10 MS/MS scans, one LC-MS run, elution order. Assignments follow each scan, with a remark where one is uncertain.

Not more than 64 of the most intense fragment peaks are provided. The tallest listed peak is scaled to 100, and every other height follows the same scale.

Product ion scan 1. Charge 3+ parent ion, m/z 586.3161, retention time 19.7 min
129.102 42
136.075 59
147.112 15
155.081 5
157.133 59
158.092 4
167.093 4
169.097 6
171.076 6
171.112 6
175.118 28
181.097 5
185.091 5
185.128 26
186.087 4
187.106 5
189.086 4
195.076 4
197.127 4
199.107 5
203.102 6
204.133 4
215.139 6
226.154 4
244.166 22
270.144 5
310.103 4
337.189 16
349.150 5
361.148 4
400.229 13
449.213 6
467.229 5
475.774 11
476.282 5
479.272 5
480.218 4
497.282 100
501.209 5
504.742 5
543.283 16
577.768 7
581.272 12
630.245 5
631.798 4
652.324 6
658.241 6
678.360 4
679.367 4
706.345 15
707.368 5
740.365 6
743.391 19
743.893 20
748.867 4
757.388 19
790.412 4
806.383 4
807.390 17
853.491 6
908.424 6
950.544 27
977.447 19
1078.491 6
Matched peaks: 129.102 = y(1)-H2O | 136.075 = immonium Y | 147.112 = y(1) | 226.154 = y(2)-H2O | 244.166 = y(2) | 475.774 = y(8)^2 | 543.283 = b(4) | 652.324 = b(10)^2 | 678.360 = a(5) | 706.345 = b(5) | 748.867 = b(12)-NH3^2 | 757.388 = b(12)^2 | 807.390 = b(6) | 853.491 = y(7) | 950.544 = y(8)
Putative IDs: {"RLE[Carbamidomethyl]SYTPENRPLPK": "35%", "[Carbamidomethyl]-RLESYTPENRPLPK": "25%"}
These differ only in where the modification sits.

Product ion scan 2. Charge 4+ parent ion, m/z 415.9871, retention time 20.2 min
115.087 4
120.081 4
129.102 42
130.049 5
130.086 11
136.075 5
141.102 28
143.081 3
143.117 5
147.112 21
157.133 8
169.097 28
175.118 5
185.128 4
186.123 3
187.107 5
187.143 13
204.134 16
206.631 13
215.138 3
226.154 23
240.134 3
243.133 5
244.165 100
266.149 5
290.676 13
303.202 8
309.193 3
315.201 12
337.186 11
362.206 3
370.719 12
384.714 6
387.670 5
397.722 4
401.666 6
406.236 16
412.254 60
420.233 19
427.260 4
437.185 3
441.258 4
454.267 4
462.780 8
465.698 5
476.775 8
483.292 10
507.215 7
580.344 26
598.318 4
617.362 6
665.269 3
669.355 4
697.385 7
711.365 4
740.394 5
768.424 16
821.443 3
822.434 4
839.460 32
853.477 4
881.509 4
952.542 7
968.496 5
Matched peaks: none
Putative IDs: no confident match

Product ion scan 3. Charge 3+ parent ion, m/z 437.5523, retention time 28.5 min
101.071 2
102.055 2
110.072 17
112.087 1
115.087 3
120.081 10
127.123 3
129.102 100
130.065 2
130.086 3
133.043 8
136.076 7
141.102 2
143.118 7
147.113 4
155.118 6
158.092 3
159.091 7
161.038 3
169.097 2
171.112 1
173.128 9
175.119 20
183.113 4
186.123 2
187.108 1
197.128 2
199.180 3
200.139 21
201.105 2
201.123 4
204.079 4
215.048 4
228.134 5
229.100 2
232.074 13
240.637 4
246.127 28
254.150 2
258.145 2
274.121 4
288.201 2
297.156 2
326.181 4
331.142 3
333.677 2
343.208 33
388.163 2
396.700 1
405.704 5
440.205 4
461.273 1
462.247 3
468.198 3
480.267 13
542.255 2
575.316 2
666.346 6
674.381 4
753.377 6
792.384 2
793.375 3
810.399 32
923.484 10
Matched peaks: 110.072 = immonium H | 112.087 = immonium R-NH3 | 129.102 = a(1) | 133.043 = immonium C(cam) | 141.102 = int(PA-CO) | 143.118 = int(IG-CO) | 158.092 = y(1)-NH3 | 159.091 = immonium W | 169.097 = int(PA) | 171.112 = int(IG) | 175.119 = y(1) | 200.139 = a(2) | 204.079 = int(AC[Carbamidomethyl]-CO) | 228.134 = b(2) | 232.074 = int(AC[Carbamidomethyl]) | 240.637 = y(4)^2 | 246.127 = int(C[Carbamidomethyl]I-CO) | 258.145 = int(IGS) | 274.121 = int(C[Carbamidomethyl]I) | 326.181 = y(3)-NH3 | 331.142 = int(C[Carbamidomethyl]IG) | 333.677 = y(5)^2 | 343.208 = y(3) | 388.163 = b(3) | 396.700 = y(7)-H2O^2 | 405.704 = y(7)^2 | 462.247 = y(8)^2 | 468.198 = int(GSWH) | 480.267 = y(4) | 542.255 = y(9)^2 | 666.346 = y(5) | 753.377 = y(6) | 792.384 = y(7)-H2O | 793.375 = y(7)-NH3 | 810.399 = y(7) | 923.484 = y(8)
Putative IDs: {"[Carbamidomethyl]-VAC[Carbamidomethyl]IGSWHPAR": "70%"}

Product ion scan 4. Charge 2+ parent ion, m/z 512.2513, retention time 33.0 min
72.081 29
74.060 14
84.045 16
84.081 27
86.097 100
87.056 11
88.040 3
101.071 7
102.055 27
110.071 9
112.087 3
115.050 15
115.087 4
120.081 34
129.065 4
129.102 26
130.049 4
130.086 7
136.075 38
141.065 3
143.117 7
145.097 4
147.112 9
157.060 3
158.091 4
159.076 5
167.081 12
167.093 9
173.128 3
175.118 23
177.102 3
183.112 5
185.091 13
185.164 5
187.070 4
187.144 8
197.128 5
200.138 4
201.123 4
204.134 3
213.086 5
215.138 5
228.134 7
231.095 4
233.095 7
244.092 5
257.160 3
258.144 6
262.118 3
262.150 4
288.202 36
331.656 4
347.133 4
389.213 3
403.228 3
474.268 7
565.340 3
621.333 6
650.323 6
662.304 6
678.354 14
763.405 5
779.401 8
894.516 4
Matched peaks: 74.060 = immonium T | 84.045 = immonium E-H2O | 86.097 = immonium L/I | 87.056 = a(2) | 88.040 = immonium D | 102.055 = immonium E | 112.087 = immonium R-NH3 | 115.050 = b(2) | 120.081 = immonium F | 158.091 = y(1)-NH3 | 175.118 = y(1) | 244.092 = b(3) | 288.202 = y(2) | 403.228 = y(3) | 474.268 = y(4) | 621.333 = y(5) | 678.354 = y(6) | 779.401 = y(7)
Putative IDs: {"GGETGFADLR as its M+1 isotope": "99%"}

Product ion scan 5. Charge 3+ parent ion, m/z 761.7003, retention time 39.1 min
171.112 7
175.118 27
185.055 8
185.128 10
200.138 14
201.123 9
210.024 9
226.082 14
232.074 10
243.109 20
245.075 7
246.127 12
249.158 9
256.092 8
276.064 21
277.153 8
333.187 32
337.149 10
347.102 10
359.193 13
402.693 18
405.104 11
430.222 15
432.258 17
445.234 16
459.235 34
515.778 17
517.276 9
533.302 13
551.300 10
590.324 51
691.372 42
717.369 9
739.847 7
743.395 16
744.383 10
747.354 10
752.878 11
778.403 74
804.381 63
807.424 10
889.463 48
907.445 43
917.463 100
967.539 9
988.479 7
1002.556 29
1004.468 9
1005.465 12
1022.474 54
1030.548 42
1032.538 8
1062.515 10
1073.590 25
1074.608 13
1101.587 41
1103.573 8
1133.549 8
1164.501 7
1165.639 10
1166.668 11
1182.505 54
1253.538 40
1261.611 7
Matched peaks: 171.112 = int(GL) | 175.118 = y(1) | 185.128 = int(LA) | 201.123 = int(TV) | 232.074 = int(AC[Carbamidomethyl]) | 245.075 = int(DE) | 246.127 = a(2) | 276.064 = int(C[Carbamidomethyl]D) | 333.187 = y(3) | 347.102 = int(AC[Carbamidomethyl]D) | 359.193 = int(TGTV) | 402.693 = b(7)^2 | 405.104 = int(C[Carbamidomethyl]DE) | 430.222 = b(3) | 432.258 = y(4) | 459.235 = b(8)^2 | 515.778 = b(9)^2 | 533.302 = y(5) | 551.300 = b(10)^2 | 590.324 = y(6) | 691.372 = y(7) | 747.354 = b(6) | 778.403 = y(8) | 804.381 = b(7) | 889.463 = a(8) | 907.445 = y(9) | 917.463 = b(8) | 1002.556 = a(9) | 1004.468 = b(19)^2 | 1022.474 = y(10) | 1030.548 = b(9) | 1073.590 = a(10) | 1101.587 = b(10) | 1164.501 = y(11)-H2O | 1182.505 = y(11) | 1253.538 = y(12) | 1261.611 = b(11)
Putative IDs: {"[Carbamyl]-MVRPGYGLLAC[Carbamidomethyl]DESTGTVGTR": "75%"}

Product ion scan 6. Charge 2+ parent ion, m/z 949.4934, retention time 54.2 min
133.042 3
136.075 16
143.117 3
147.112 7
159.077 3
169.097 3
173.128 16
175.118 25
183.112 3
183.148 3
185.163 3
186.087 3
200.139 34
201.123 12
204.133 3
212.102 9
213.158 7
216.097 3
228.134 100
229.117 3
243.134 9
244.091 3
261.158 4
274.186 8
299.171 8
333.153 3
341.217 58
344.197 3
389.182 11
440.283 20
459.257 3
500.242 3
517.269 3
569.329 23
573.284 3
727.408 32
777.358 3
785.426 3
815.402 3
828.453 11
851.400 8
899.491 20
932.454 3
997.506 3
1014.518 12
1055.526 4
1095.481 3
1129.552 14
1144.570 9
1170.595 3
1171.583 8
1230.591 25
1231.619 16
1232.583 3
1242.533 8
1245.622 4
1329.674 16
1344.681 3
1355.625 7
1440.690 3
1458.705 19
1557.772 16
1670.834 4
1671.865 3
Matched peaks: 173.128 = int(VT-CO) | 175.118 = y(1) | 183.112 = int(VT-H2O) | 185.163 = int(IV-CO) | 200.139 = a(2) | 201.123 = int(VT) | 213.158 = int(IV) | 216.097 = int(NE-CO) | 228.134 = b(2) | 229.117 = int(VE) | 244.091 = int(NE) | 274.186 = y(2) | 341.217 = b(3) | 440.283 = b(4) | 500.242 = y(4)-NH3 | 517.269 = y(4) | 569.329 = b(5) | 727.408 = y(6) | 828.453 = y(7) | 899.491 = y(8) | 1014.518 = y(9) | 1129.552 = y(10) | 1171.583 = b(11) | 1230.591 = y(11) | 1329.674 = y(12) | 1440.690 = y(13)-H2O | 1458.705 = y(13) | 1557.772 = y(14)
Putative IDs: {"[Carbamidomethyl]-VAIVEVTDDATPINEVR": "75%"}

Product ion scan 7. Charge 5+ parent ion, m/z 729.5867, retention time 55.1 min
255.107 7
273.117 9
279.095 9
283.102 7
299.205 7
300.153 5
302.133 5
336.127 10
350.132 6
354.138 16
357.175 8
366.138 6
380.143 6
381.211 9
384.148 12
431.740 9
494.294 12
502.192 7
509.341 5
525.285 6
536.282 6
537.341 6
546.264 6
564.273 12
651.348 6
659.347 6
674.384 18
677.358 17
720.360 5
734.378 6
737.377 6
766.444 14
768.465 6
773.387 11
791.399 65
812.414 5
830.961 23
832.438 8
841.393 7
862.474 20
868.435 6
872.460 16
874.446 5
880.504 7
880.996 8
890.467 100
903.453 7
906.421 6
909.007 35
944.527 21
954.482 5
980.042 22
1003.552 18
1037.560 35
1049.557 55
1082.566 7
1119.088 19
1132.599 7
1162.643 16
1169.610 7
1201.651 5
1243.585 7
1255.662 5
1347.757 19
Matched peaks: 255.107 = int(GNT-H2O) | 273.117 = int(GNT) | 279.095 = int(YD) | 299.205 = int(IGK) | 300.153 = int(IEG) | 336.127 = b(3)-H2O | 350.132 = int(YDA) | 354.138 = b(3) | 357.175 = int(QDL) | 380.143 = int(TYD) | 381.211 = y(3) | 494.294 = y(4) | 525.285 = y(9)^2 | 536.282 = a(5) | 546.264 = b(5)-H2O | 564.273 = b(5) | 659.347 = b(6)-H2O | 674.384 = y(12)^2 | 677.358 = b(6) | 734.378 = b(7) | 737.377 = y(6) | 766.444 = y(14)^2 | 773.387 = b(8)-H2O | 791.399 = b(8) | 830.961 = y(15)^2 | 862.474 = a(9) | 872.460 = b(9)-H2O | 880.504 = y(16)^2 | 890.467 = b(9) | 909.007 = y(17)^2 | 944.527 = y(18)^2 | 980.042 = y(19)^2 | 1003.552 = b(10) | 1037.560 = y(20)^2 | 1049.557 = y(9) | 1119.088 = y(21)^2 | 1132.599 = b(11) | 1162.643 = y(10) | 1169.610 = y(22)^2 | 1347.757 = y(12)
Putative IDs: {"ESHPILGGVIEGNTYDAAGVEAIGKLPSKQDLYAK as its M+3 isotope": "98%"}

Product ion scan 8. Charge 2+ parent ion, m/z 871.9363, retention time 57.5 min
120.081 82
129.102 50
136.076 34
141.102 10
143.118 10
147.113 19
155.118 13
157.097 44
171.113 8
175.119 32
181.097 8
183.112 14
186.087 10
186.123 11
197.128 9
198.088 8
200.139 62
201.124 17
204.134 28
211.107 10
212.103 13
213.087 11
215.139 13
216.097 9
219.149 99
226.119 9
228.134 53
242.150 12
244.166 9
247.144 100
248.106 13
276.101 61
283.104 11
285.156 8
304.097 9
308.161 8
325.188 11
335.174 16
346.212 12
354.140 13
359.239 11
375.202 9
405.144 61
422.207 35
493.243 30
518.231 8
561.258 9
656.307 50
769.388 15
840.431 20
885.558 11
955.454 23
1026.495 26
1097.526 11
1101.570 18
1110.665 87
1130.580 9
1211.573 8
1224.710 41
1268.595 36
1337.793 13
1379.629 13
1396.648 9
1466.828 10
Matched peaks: 120.081 = immonium F | 129.102 = y(1)-H2O | 136.076 = immonium Y | 147.113 = y(1) | 186.087 = int(QG) | 186.123 = y(2)-H2O | 200.139 = int(VQ-CO) | 204.134 = y(2) | 219.149 = a(2) | 228.134 = int(VQ) | 247.144 = b(2) | 276.101 = int(SMG) | 285.156 = int(VQG) | 335.174 = y(3) | 346.212 = b(3) | 422.207 = y(4) | 493.243 = y(5) | 656.307 = y(6) | 769.388 = y(7) | 840.431 = y(8) | 955.454 = y(9) | 1026.495 = y(10) | 1097.526 = y(11) | 1211.573 = y(12) | 1268.595 = y(13) | 1379.629 = y(14)-NH3 | 1396.648 = y(14)
Putative IDs: {"FVVQGNAADAIYASMGK as its M+1 isotope": "99%"}

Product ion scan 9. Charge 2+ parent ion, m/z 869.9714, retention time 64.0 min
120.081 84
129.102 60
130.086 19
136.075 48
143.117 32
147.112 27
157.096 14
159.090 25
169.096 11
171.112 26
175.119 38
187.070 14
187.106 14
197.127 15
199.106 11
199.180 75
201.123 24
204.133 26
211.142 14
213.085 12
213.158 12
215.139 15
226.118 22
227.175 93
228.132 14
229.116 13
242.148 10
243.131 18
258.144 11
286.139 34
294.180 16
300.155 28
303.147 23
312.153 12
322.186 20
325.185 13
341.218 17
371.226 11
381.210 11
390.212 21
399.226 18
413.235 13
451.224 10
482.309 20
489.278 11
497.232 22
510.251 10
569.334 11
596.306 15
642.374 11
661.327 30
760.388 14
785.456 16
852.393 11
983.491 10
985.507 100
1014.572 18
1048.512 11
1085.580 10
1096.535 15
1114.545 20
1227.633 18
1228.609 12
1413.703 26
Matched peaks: none
Putative IDs: no confident match

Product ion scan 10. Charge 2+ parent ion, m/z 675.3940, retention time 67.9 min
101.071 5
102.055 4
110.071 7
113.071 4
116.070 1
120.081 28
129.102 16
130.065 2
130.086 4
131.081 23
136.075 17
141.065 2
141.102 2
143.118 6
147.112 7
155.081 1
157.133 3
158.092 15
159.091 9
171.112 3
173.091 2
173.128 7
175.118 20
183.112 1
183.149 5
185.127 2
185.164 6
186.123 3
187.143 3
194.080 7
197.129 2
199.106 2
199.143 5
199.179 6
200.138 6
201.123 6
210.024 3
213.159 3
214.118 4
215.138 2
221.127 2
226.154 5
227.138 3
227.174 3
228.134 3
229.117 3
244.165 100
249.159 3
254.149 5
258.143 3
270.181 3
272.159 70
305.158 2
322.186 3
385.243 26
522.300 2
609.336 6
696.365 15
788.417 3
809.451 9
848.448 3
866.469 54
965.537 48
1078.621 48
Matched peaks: 120.081 = immonium F | 131.081 = a(1) | 143.118 = int(GL-CO) | 158.092 = y(1)-NH3 | 171.112 = int(GL) | 173.128 = int(LS-CO) | 175.118 = y(1) | 183.112 = int(LS-H2O) | 185.164 = int(LV-CO) | 199.179 = int(LL-CO) | 201.123 = int(LS) | 213.159 = int(LV) | 227.174 = int(LL) | 244.165 = a(2) | 254.149 = b(2)-H2O | 258.143 = int(GLS) | 270.181 = int(LVG) | 272.159 = b(2) | 305.158 = y(2)-NH3 | 322.186 = y(2) | 385.243 = b(3) | 522.300 = y(4) | 609.336 = y(5) | 696.365 = y(6) | 809.451 = y(7) | 866.469 = y(8) | 965.537 = y(9) | 1078.621 = y(10)
Putative IDs: {"[Carbamidomethyl]-TLLVGLSSTVFR": "60%"}

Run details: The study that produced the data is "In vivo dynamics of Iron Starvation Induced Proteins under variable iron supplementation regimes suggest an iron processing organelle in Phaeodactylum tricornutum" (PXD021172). The analysed material came from Phaeodactylum tricornutum. Experimental condition: material: cells. The digest was prepared with trypsin. Acquisition was done on Q Exactive Plus.